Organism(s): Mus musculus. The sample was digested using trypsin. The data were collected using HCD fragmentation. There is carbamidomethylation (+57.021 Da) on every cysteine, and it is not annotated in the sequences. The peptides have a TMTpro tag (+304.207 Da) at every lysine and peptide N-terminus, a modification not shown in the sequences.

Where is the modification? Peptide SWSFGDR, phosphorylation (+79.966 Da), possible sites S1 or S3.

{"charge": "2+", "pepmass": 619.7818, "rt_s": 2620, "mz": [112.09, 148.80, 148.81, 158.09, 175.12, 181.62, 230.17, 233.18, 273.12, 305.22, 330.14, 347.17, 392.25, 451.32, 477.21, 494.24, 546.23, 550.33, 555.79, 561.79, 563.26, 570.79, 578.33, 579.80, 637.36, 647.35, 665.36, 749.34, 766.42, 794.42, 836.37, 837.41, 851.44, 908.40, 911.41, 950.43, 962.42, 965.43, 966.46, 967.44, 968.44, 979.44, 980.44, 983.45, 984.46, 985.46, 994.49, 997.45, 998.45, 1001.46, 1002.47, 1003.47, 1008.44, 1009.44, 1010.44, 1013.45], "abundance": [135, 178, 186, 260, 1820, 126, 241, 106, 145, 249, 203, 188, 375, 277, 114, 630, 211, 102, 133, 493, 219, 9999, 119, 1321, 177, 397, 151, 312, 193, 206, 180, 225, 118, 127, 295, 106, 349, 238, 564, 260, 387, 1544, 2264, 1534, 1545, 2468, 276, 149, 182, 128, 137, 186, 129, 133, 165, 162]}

Site: S3. Peptide: SWS[+79.9663]FGDR. Modification at S3 explains b1 at 392.25 and b2 at 578.33; modification at S1 does not.

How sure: 99%
Fragment ions:
- 175.12: y1 +R
- 347.17: y3 +GD
- 494.24: y4 +F
- 392.25: b1 +S
- 578.33: b2 +W
- 158.09: y1-17
- 273.12: y2-17
- 330.14: y3-17
- 477.21: y4-17
- 563.26: y5-98
- 749.34: y6-98
- 647.35: b3-98
- 794.42: b4-98
- 851.44: b5-98
- 966.46: b6-98
- 550.33: a2
- 570.79: precursor-98^2
- 112.09: Imm-R-17
- 305.22: intact tag